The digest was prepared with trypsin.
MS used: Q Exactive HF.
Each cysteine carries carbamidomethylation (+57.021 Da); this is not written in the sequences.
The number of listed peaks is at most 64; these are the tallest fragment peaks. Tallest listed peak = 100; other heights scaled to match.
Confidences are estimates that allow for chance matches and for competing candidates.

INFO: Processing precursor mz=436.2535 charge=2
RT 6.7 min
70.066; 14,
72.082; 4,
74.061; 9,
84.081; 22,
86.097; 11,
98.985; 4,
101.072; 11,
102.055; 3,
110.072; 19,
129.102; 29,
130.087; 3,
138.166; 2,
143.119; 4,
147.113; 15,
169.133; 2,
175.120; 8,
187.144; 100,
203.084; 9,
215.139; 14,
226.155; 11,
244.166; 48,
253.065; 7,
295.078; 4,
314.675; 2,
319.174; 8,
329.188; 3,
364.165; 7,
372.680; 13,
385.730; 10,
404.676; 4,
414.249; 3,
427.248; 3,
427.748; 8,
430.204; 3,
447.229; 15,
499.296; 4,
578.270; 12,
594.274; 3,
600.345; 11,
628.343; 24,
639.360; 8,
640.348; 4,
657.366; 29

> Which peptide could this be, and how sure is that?
TIQREPK
How sure: 99%
Other possibilities: none close

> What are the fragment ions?
147.113 y1+
244.166 y2+
657.366 y5+
329.188 y5++
385.730 y6++
215.139 b2+
499.296 b4+
628.343 b5+
314.675 b5++
129.102 y1-H2O+
130.087 y1-NH3+
226.155 y2-H2O+
639.360 y5-H2O+
640.348 y5-NH3+
74.061 a1+
187.144 a2+
600.345 a5+
427.248 precursor-H2O++
70.066 imm. P
84.081 imm. K-NH3
86.097 imm. L/I
101.072 imm. Q
102.055 imm. E

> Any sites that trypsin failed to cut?
The missed-cleavage count is 1, with no cut after R4.